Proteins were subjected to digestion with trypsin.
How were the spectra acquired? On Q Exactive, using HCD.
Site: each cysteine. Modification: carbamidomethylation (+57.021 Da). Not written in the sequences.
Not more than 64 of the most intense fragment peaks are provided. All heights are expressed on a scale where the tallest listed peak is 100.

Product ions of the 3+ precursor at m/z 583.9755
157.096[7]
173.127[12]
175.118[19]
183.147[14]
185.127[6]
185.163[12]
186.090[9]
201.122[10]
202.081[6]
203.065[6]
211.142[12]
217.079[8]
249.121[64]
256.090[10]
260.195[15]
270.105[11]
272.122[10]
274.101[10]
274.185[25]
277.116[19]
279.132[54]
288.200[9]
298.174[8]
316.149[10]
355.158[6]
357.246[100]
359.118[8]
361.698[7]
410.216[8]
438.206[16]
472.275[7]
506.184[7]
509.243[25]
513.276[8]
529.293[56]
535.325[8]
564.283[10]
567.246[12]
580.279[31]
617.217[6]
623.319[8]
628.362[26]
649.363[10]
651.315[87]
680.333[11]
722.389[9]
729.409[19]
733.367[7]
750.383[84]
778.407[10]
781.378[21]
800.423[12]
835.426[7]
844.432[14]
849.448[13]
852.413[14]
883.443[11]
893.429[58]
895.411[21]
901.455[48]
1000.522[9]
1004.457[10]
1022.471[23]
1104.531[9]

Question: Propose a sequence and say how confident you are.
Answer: SNVHAAAVVGDTVGDPLK - 99%

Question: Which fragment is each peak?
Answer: int. VG 157.096, int. TV-CO 173.127, int. PL-CO 183.147, int. TV 201.122, b2 202.081, int. PL 211.142, int. DT 217.079, int. GDT-H2O 256.090, y2 260.195, int. GDP 270.105, int. VGD 272.122, int. GDT 274.101, int. DTV 316.149, y3 357.246, b4 438.206, y4 472.275, b5 509.243, y5 529.293, b6 580.279, a7 623.319, y6 628.362, b7 651.315, a8 722.389, y7 729.409, b8 750.383, y8 844.432, b9 849.448, y9-H2O 883.443, y9 901.455, y10 1000.522, b12-H2O 1104.531